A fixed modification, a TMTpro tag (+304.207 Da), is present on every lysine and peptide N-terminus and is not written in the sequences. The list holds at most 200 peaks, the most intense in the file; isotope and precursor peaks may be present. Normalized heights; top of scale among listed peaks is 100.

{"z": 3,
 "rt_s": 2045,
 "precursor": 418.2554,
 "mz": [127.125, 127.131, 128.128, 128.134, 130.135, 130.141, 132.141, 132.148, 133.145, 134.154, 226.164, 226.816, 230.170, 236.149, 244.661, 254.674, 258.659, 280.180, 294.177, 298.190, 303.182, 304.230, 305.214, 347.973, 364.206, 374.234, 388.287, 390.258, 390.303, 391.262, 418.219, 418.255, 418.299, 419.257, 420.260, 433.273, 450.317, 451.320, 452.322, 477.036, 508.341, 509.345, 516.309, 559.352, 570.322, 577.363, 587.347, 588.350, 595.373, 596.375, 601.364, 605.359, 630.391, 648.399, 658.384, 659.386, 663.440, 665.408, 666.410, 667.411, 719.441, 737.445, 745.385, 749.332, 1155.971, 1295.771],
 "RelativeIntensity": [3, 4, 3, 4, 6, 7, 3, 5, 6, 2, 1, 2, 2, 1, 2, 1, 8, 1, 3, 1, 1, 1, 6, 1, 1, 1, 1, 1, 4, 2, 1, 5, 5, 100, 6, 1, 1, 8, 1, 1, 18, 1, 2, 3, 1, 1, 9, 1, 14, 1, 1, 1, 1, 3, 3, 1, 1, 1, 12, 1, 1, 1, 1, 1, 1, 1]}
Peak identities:
ion	m/z
y2	508.341
y3	595.373
y4	666.410
b3	587.347
y1	451.320
reporter ion	130.141
reporter ion	130.135
cleaved tag	305.214
reporter ion	133.145
precursor(3+)	418.255
reporter ion	132.148
reporter ion	128.134
reporter ion	127.131
reporter ion	132.141
reporter ion	127.125
y4-18	648.399
a3	559.352
b4	658.384
reporter ion	128.128
a1	391.262
reporter ion	134.154
b2	516.309
y2 13C	509.345
y4 13C	667.411
y3 13C	596.375
b3 13C	588.350
y3-18	577.363
b3-17	570.322
y1(2+)	226.164
y2(2+)	254.674
a4	630.391
y3(2+)	298.190
y1 13C	452.322
y5	737.445
b4 13C	659.386
y5-18	719.441
First choice: NPAASGK (0.99)
PTMs: only the fixed ones
Molecular formula: C42[13C]14H95N11[15N]4O16
Theoretical neutral mass: 1251.7432 Da
Precursor mass error: +0.9 ppm
Explained intensity: 49%
Bond coverage: 5 of 6
Protein: ATP synthase subunit c (H, Q6MRR2)
Observed mass: 1251.744 Da
Order not shown by the fragments: N1-P2

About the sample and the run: Source species: Bdellovibrio bacteriovorus HD100. The sample: strain: HD100 and K-12 MG1655; material: cell pellet; genotype: wild type; medium: Ca/HEPES buffer. Digestion was done with trypsin. MS instrument: Orbitrap Fusion Lumos.